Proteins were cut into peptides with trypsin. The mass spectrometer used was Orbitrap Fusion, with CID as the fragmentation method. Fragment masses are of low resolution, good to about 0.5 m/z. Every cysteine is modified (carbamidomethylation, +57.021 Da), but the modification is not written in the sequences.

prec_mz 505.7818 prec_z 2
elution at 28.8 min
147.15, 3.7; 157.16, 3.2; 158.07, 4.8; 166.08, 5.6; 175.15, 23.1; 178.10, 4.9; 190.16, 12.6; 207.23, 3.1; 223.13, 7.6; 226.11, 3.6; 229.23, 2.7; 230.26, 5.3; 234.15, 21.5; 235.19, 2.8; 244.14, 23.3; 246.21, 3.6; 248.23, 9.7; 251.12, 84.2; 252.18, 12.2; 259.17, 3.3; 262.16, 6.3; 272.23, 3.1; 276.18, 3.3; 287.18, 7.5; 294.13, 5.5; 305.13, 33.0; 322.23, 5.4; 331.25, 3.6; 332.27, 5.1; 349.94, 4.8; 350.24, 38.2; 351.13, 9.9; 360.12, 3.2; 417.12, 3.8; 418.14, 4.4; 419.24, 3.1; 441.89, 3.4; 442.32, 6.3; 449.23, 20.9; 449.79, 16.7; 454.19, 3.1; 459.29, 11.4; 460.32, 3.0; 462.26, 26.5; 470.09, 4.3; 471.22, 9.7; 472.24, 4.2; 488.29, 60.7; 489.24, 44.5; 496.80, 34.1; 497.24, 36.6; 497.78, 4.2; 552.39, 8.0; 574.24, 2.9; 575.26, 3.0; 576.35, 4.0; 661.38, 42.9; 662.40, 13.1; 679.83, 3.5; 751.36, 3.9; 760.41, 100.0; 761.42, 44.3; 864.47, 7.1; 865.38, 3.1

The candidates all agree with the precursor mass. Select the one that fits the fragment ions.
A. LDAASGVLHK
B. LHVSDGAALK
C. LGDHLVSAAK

It is B, LHVSDGAALK.

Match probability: 99%
Annotation: 147.15 y1; 223.13 a2; 234.15 b2-17; 251.12 b2; 305.13 b6(2+); 322.23 a3; 331.25 y3; 332.27 b3-18; 350.24 b3; 351.13 b3+i; 442.32 y5-17; 449.23 y9(2+); 459.29 y5; 460.32 y5+i; 497.24 parent-18(2+); 552.39 b5; 574.24 y6; 661.38 y7; 662.40 y7+i; 751.36 b8; 760.41 y8; 761.42 y8+i; 864.47 b9; 865.38 b9+i